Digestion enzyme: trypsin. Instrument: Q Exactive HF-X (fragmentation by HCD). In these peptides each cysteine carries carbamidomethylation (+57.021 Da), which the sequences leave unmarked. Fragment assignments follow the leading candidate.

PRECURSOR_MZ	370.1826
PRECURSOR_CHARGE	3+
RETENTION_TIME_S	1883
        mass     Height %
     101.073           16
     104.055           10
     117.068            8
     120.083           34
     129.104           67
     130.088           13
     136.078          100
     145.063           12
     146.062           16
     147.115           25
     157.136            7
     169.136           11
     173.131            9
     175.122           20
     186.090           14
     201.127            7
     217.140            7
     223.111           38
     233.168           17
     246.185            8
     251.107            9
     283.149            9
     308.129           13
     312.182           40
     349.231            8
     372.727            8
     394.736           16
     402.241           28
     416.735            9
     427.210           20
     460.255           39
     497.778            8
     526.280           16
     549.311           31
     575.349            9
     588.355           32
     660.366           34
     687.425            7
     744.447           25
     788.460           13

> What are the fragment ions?
136.078 = imm. Y; 312.182 = y2; 120.083 = imm. F; 427.210 = y3; 175.122 = y1; 101.073 = imm. Q; 526.280 = y4; 145.063 = b2; 117.068 = a2

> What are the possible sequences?
SGQFYVN[Deamidated]HR - 99%

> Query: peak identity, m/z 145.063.
You are looking at b2 at m/z 145.063, which corresponds to the first 2 residues (SG), charge 1+.

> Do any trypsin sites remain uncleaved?
No missed cleavages.

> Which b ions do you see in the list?
b2.

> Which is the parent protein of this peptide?
Small ribosomal subunit protein uS2 (rpsB, A0A1D2K665, Brochothrix thermosphacta), residues 87 to 95.